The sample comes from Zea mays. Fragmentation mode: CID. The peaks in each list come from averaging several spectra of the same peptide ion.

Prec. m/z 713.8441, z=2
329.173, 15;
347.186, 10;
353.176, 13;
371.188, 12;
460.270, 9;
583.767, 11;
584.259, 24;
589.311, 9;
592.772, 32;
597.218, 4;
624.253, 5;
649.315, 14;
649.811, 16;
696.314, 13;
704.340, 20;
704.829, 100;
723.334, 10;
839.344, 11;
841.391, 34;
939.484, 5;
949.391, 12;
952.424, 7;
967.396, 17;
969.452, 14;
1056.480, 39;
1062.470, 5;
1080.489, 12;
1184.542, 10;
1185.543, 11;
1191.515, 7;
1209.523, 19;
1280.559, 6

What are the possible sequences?
EIQSQHDEIEAK
Probability: 99%
Alternative assignments: none in contention

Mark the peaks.
- p-H2O^2, 704.829
- y9, 1056.480
- y7, 841.391
- y10^2, 592.772
- y10-NH3^2, 584.259
- y6, 704.340
- b10, 1209.523
- b8, 967.396
- y11^2 13C, 649.811
- y3-H2O, 329.173
- y8, 969.452
- y11^2, 649.315
- b3-H2O, 353.176
- b9, 1080.489
- b3, 371.188
- b8-H2O, 949.391
- y10-H2O^2, 583.767
- y10 13C, 1185.543
- y3, 347.186
- y10, 1184.542
- b6, 723.334
- y5, 589.311
- y4, 460.270
- y8-NH3, 952.424
- b10-H2O, 1191.515
- b11, 1280.559
- b9-H2O, 1062.470

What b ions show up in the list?
b3, b6, b8, b9, b10 and b11.

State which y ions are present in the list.
y3, y4, y5, y6, y7, y8, y9, y10 and y11.

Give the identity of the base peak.
The signal at m/z 704.829 is annotated p-H2O^2: the whole peptide after loss of water.